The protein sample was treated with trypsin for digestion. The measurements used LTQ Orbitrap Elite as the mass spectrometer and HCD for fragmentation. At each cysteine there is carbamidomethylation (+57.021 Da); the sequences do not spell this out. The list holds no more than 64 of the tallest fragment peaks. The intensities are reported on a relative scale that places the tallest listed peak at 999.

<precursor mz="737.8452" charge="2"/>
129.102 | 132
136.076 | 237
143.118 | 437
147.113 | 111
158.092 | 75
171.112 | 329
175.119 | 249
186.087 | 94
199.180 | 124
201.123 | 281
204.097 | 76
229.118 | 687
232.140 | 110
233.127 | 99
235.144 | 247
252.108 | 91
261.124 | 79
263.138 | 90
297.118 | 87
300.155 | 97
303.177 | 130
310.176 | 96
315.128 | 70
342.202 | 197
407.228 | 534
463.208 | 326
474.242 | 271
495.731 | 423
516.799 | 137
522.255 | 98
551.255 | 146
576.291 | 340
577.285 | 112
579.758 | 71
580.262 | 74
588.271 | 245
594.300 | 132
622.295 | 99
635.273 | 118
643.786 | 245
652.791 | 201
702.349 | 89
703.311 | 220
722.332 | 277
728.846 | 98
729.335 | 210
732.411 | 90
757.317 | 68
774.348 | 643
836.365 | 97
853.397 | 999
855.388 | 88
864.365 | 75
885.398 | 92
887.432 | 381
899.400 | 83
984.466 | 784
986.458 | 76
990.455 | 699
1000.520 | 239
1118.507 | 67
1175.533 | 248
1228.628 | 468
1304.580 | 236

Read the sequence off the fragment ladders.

The neutral mass of the precursor (m/z 737.8452, 2+) is 1473.676 Da.

The y ladder begins at 19.018 (water plus a proton) and is read from the C-terminus:
y1 175.119: +156.101 = R
y2 232.140: +57.021 = G
y3 303.177: +71.037 = A
y4 463.208: +160.031 = C(+57.02)
y5 576.291: +113.083 = L/I
y7 853.397: +277.106 = a mass that would fit N + Y
y8 990.455: +137.058 = H
y9 1118.507: +128.052 = Q
y10 1175.533: +57.026 = G
y11 1304.580: +129.047 = E
Last y ion to MH+: 170.10 = a mass that would fit A + V, or G + L/I

b series from the N-terminal end, starting value H+ (1.007):
b2 171.112: +170.105 = a mass that would fit A + V, or G + L/I
b3 300.155: +129.043 = E
b 622.295: +322.140 = a gap (residues unknown)
b 899.400: +277.105 = a mass that would fit N + Y

So far the sequence reads [170.105]EGQH[277.105]LCAGR, with masses in place of the unread parts. Each L may be isoleucine.

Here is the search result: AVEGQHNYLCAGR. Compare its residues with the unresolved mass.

Gap 170.105 -> AV (170.106)
Gap 277.105 -> NY (277.106)
The whole peptide comes to 1473.678 Da, against 1473.676 measured.

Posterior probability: 0.99
Annotated peaks: 853.397: y(7); 990.455: y(8); 229.118: internal VE; 143.118: a(2); 495.731: y(8)²⁺; 576.291: y(5); 171.112: b(2); 463.208: y(4); 201.123: internal VE-CO; 722.332: y(6)-NH3; 175.119: y(1); 1175.533: y(10); 588.271: y(10)²⁺; 643.786: y(11)-H2O²⁺; 136.076: Y immonium; 1304.580: y(11); 729.335: precursor-NH3²⁺; 652.791: y(11)²⁺; 594.300: a(6); 303.177: y(3); 232.140: y(2); 622.295: b(6); 728.846: precursor-H2O²⁺; 300.155: b(3); 836.365: y(7)-NH3; 186.087: internal GQ; 252.108: internal HN; 297.118: internal EGQ-H2O; 899.400: b(8); 158.092: y(1)-NH3; 580.262: y(10)-NH3²⁺ isotope; 579.758: y(10)-NH3²⁺; 315.128: internal EGQ; 1118.507: y(9)